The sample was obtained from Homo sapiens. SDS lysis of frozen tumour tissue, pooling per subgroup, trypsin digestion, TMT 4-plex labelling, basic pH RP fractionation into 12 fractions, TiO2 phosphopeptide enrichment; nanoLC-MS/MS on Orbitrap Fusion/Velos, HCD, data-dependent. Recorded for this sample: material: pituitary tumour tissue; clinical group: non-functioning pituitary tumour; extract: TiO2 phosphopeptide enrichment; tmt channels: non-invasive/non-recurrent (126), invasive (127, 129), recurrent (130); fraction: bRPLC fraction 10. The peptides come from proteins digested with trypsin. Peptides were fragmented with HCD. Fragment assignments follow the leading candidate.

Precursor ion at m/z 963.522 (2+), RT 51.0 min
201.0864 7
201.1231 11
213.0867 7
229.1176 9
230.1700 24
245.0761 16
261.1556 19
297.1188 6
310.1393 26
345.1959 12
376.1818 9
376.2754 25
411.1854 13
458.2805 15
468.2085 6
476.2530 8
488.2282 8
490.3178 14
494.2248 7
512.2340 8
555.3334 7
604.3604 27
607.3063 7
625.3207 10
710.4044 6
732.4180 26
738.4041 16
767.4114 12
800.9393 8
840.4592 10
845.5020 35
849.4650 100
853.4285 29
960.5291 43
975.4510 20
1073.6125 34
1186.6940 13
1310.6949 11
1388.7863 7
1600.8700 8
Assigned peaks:
* 376.2754 = y1
* 490.3178 = y2
* 604.3604 = y3
* 732.4180 = y4
* 845.5020 = y5
* 960.5291 = y6
* 1073.6125 = y7
* 1186.6940 = y8
* 1388.7863 = y10
* 1600.8700 = y12
* 800.9393 = y12^2
* 849.4650 = y13^2
* 229.1176 = b2
* 853.4285 = b8
* 840.4592 = y13-H2O^2
* 201.1231 = a2
* 213.0867 = internal PD
* 310.1393 = internal PPD
* 411.1854 = internal PPDT
* 512.2340 = internal PPDTT
* 625.3207 = internal PPDTTL
* 230.1700 = intact tag
Peptide: DLPPDTTLLDLQNNK[TMT6plex]
Probability correct: 0.99
Modified residues: a TMT 6/10/11-plex tag on K15
Backbone bonds with an ion: 11 of 14
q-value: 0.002
Organism: Homo sapiens